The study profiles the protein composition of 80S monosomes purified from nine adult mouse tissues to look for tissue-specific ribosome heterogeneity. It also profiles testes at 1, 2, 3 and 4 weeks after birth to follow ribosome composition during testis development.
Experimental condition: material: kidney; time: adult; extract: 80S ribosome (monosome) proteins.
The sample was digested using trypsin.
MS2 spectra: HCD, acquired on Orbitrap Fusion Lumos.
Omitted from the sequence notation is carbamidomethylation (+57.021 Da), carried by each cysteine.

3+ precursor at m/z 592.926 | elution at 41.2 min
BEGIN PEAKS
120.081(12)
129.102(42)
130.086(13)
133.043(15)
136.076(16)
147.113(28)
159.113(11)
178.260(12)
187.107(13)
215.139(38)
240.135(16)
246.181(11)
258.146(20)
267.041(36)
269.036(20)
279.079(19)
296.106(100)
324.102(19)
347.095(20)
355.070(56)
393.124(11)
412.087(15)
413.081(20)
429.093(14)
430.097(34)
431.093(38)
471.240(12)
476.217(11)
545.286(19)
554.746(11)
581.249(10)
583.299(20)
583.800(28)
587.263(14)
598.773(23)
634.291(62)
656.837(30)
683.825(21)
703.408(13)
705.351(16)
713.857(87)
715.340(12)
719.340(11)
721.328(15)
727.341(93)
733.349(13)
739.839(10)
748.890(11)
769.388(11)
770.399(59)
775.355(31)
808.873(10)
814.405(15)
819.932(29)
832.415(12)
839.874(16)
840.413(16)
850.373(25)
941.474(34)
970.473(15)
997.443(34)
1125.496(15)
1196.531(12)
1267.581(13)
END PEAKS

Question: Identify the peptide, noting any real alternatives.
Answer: CYSVAAQFEECREK [99%]

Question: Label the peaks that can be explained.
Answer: 147.11 is y1, 721.33 is y5, 850.37 is y6, 997.44 is y7, 1125.50 is y8, 1196.53 is y9, 598.77 is y9^2+, 1267.58 is y10, 634.29 is y10^2+, 683.83 is y11^2+, 727.34 is y12^2+, 808.87 is y13^2+, 324.10 is b2, 129.10 is y1-18, 130.09 is y1-17, 258.15 is y2-18, 554.75 is y8-17^2+, 393.12 is b3-18, 133.04 is a1, 296.11 is a2, 476.22 is AQFE internal, 120.08 is F immonium, 136.08 is Y immonium

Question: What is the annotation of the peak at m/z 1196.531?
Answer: Ion y9 is the peak at m/z 1196.531: the last 9 residues (AQFEECREK), charge 1+.

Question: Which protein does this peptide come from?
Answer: DnaJ heat shock protein family (Hsp40) member C13 (Dnajc13, D4AFX7), residues 1485 to 1498.